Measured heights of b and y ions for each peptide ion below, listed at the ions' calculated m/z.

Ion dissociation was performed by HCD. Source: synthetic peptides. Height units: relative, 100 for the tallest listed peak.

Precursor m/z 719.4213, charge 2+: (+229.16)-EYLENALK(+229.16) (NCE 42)
359.213 = 100.0 = b(1),
376.276 = 57.0 = y(1),
489.360 = 31.0 = y(2),
522.276 = 61.0 = b(2),
560.397 = 20.0 = y(3),
635.360 = 39.0 = b(3),
674.440 = 24.0 = y(4),
764.403 = 40.0 = b(4),
803.482 = 17.0 = y(5),
878.446 = 41.0 = b(5),
916.567 = 5.0 = y(6),
949.483 = 21.0 = b(6),
1062.567 = 7.0 = b(7),
1079.630 = 13.0 = y(7)

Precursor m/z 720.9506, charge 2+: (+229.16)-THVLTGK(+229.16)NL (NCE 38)
331.218 = 67.0 = b(1),
468.277 = 95.0 = b(2),
555.845 = 28.0 = y(8)(2+),
567.345 = 75.0 = b(3),
655.403 = 32.0 = b(8)(2+),
660.424 = 44.0 = y(4),
680.429 = 40.0 = b(4),
761.472 = 63.0 = y(5),
781.477 = 22.0 = b(5),
874.556 = 100.0 = y(6),
973.624 = 39.0 = y(7),
1110.683 = 41.0 = y(8)

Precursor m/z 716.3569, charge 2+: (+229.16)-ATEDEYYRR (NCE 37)
175.119 = 100.0 = y(1),
301.207 = 12.0 = b(1),
402.255 = 4.0 = b(2),
531.298 = 10.0 = b(3),
629.301 = 19.0 = b(8)(2+),
646.325 = 40.0 = b(4),
657.347 = 6.0 = y(4),
775.367 = 23.0 = b(5),
786.389 = 15.0 = y(5),
938.430 = 19.0 = b(6),
1101.494 = 11.0 = b(7),
1257.595 = 20.0 = b(8)

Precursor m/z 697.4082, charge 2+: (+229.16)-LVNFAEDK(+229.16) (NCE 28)
343.254 = 54.0 = b(1),
376.276 = 100.0 = y(1),
442.323 = 45.0 = b(2),
491.303 = 22.0 = y(2),
556.366 = 24.0 = b(3),
620.345 = 19.0 = y(3),
691.382 = 29.0 = y(4),
703.434 = 18.0 = b(4),
774.471 = 13.0 = b(5),
838.451 = 18.0 = y(5),
903.514 = 16.0 = b(6),
952.494 = 33.0 = y(6),
1018.541 = 47.0 = b(7),
1051.562 = 32.0 = y(7)

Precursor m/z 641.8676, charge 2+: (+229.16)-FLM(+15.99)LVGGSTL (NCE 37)
132.102 = 11.0 = y(1),
233.150 = 36.0 = y(2),
320.182 = 2.0 = y(3),
377.239 = 15.0 = b(1),
434.225 = 1.0 = y(5),
490.323 = 39.0 = b(2),
637.358 = 100.0 = b(3),
750.442 = 87.0 = b(4),
849.511 = 27.0 = b(5),
906.532 = 12.0 = b(6),
963.553 = 16.0 = b(7),
1050.586 = 4.0 = b(8)

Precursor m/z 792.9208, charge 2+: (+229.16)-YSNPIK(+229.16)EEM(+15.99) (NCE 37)
166.053 = 2.0 = y(1),
393.234 = 51.0 = b(1),
480.266 = 40.0 = b(2),
581.355 = 44.0 = b(6)(2+),
594.308 = 100.0 = b(3),
645.877 = 43.0 = b(7)(2+),
691.361 = 24.0 = b(4),
710.398 = 35.0 = b(8)(2+),
781.396 = 5.0 = y(4),
804.445 = 33.0 = b(5),
991.533 = 6.0 = y(6),
1192.608 = 2.0 = y(8)

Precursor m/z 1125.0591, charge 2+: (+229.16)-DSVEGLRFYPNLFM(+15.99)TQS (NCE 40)
106.050 = 4.0 = y(1),
234.108 = 15.0 = y(2),
335.156 = 8.0 = y(3),
345.197 = 100.0 = b(1),
432.229 = 47.0 = b(2),
531.298 = 31.0 = b(3),
567.311 = 8.0 = b(8)(2+),
648.843 = 17.0 = b(9)(2+),
660.340 = 41.0 = b(4),
697.369 = 9.0 = b(10)(2+),
717.362 = 31.0 = b(5),
754.391 = 94.0 = b(11)(2+),
810.933 = 53.0 = b(12)(2+),
830.446 = 21.0 = b(6),
884.467 = 42.0 = b(13)(2+),
957.985 = 4.0 = b(14)(2+),
986.547 = 11.0 = b(7),
1296.679 = 6.0 = b(9),
1507.774 = 9.0 = b(11),
1620.858 = 4.0 = b(12)

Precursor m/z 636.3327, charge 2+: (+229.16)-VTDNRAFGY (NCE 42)
182.081 = 22.0 = y(1),
239.103 = 17.0 = y(2),
329.239 = 43.0 = b(1),
386.171 = 5.0 = y(3),
408.232 = 15.0 = b(5)(2+),
430.286 = 26.0 = b(2),
443.751 = 2.0 = b(6)(2+),
457.208 = 3.0 = y(4),
517.285 = 2.0 = b(7)(2+),
545.313 = 91.0 = b(3),
545.796 = 3.0 = b(8)(2+),
613.309 = 9.0 = y(5),
659.356 = 27.0 = b(4),
727.352 = 100.0 = y(6),
842.379 = 6.0 = y(7),
943.427 = 15.0 = y(8)

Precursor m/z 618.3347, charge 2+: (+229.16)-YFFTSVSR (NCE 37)
175.119 = 100.0 = y(1),
262.151 = 6.0 = y(2),
393.234 = 26.0 = b(1),
448.251 = 6.0 = y(4),
540.302 = 32.0 = b(2),
549.299 = 12.0 = y(5),
687.370 = 32.0 = b(3),
696.367 = 18.0 = y(6),
788.418 = 27.0 = b(4),
843.436 = 47.0 = y(7),
875.450 = 46.0 = b(5),
974.518 = 9.0 = b(6),
1061.551 = 37.0 = b(7)

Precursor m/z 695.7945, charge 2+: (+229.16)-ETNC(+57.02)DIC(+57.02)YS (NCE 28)
269.113 = 47.0 = y(2),
359.213 = 4.0 = b(1),
429.144 = 30.0 = y(3),
460.260 = 3.0 = b(2),
574.303 = 13.0 = b(3),
734.334 = 13.0 = b(4),
849.361 = 99.0 = b(5),
962.445 = 100.0 = b(6),
1122.476 = 67.0 = b(7)

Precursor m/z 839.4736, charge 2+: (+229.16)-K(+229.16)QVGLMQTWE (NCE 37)
334.140 = 15.0 = y(2),
435.187 = 3.0 = y(3),
492.834 = 69.0 = b(5)(2+),
558.354 = 65.0 = b(6)(2+),
563.246 = 1.0 = y(4),
587.428 = 14.0 = b(1),
622.383 = 100.0 = b(7)(2+),
672.907 = 44.0 = b(8)(2+),
715.487 = 14.0 = b(2),
765.947 = 5.0 = b(9)(2+),
814.555 = 10.0 = b(3),
871.577 = 15.0 = b(4),
984.661 = 20.0 = b(5),
1115.701 = 18.0 = b(6),
1243.760 = 11.0 = b(7),
1344.807 = 3.0 = b(8)

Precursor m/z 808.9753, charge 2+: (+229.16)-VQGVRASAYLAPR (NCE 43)
175.119 = 100.0 = y(1),
272.172 = 59.8 = y(2),
329.239 = 72.4 = b(1),
343.209 = 20.7 = y(3),
456.293 = 12.6 = y(4),
457.297 = 54.0 = b(2),
464.282 = 10.3 = b(7)(2+),
499.801 = 32.2 = b(8)(2+),
514.319 = 41.4 = b(3),
581.333 = 98.8 = b(9)(2+),
613.387 = 36.8 = b(4),
619.356 = 8.0 = y(5),
637.875 = 46.0 = b(10)(2+),
673.393 = 21.8 = b(11)(2+),
690.393 = 10.3 = y(6),
721.919 = 6.9 = b(12)(2+),
769.488 = 9.2 = b(5),
777.425 = 17.2 = y(7),
848.462 = 23.0 = y(8),
998.594 = 12.6 = b(8),
1161.658 = 20.7 = b(9),
1274.742 = 6.9 = b(10),
1442.832 = 16.1 = b(12)